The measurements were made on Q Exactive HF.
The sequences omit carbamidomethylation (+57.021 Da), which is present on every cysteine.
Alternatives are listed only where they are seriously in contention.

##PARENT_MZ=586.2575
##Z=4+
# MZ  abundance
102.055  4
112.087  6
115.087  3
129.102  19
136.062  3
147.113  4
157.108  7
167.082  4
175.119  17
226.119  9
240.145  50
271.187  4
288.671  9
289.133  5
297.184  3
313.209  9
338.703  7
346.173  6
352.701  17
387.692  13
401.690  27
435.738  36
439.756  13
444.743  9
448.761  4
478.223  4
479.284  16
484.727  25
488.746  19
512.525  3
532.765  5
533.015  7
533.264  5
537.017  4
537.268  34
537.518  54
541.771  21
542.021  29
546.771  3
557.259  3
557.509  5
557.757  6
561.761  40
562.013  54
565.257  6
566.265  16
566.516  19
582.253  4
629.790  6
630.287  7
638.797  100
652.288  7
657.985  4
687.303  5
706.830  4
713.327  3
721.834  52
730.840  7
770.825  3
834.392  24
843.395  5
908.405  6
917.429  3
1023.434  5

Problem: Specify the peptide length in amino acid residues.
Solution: Peptide length = 19 residues.

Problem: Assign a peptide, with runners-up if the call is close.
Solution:
- RRPS[Phospho]PQPS[Phospho]PRDQQSSSSER, probability 0.99

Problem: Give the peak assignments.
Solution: 175.119 -> y1 | 478.223 -> y4 | 565.257 -> y5 | 652.288 -> y6 | 908.405 -> y8 | 1023.434 -> y9 | 638.797 -> y11(2+) | 770.825 -> y13(2+) | 313.209 -> b2 | 157.108 -> b2(2+) | 289.133 -> b4(2+) | 401.690 -> b6(2+) | 629.790 -> y11-H2O(2+) | 630.287 -> y11-NH3(2+) | 721.834 -> y13-H3PO4(2+) | 834.392 -> y15-H3PO4(2+) | 479.284 -> b4-H3PO4 | 240.145 -> b4-H3PO4(2+) | 288.671 -> b5-H3PO4(2+) | 352.701 -> b6-H3PO4(2+) | 484.727 -> b8-H3PO4(2+) | 561.761 -> p-H3PO4(4+) | 226.119 -> int PQ | 102.055 -> imm(E) | 112.087 -> imm(R-NH3) | 562.013 -> p-H3PO4(4+) isotope

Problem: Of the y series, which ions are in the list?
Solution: y1, y4, y5, y6, y8, y9, y11 and y13.